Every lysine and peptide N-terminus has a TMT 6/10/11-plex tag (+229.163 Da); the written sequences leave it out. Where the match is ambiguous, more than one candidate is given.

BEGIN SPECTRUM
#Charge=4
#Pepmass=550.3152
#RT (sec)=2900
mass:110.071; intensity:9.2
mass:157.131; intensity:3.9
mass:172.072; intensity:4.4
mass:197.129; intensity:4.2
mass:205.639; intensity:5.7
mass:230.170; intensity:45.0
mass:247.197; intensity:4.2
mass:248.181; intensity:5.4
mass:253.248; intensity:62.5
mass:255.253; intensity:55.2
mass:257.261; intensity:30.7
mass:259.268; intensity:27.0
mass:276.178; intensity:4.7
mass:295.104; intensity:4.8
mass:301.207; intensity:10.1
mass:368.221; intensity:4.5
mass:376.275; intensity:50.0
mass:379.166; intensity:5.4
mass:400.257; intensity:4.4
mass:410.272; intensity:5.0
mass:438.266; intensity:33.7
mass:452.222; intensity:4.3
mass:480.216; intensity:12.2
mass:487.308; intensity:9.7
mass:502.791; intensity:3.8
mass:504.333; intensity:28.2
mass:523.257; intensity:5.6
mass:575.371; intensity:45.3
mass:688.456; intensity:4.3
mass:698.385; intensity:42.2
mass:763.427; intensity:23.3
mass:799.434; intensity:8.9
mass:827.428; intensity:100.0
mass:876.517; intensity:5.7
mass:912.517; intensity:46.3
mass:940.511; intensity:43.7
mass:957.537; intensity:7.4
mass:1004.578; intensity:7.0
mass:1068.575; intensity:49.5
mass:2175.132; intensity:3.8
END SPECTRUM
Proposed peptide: AHIM[+15.9949]EIQINGGTIAQK [very high, 99%]
Formula: C90[13C]8H166N24[15N]2O28S
Calculated mass: 2197.2295 Da
Mass error: +1.0 ppm
Protein: 60S ribosomal protein L3 (KIW84_065169, A0A9D4WFY5)
Taxon: Pisum sativum
Order not fixed by the main ion series: I8-T12
Fragment annotation:
376.275  y1
504.333  y2
575.371  y3
688.456  y4
301.207  b1
438.266  b2
276.178  b3(2+)
698.385  b4
827.428  b5
940.511  b6
1068.575  b7
487.308  y2-NH3
763.427  b5-CH4SO
876.517  b6-CH4SO
1004.578  b7-CH4SO
410.272  a2
799.434  a5
912.517  a6
172.072  int NG
110.071  immonium H
230.170  whole tag

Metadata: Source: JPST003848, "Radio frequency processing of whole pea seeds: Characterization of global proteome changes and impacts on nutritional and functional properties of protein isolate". Species: Lathyrus oleraceus subsp. oleraceus. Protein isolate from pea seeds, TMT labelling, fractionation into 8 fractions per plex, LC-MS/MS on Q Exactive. The sample: material: seed protein isolate. Digested with trypsin. The data come from Q Exactive.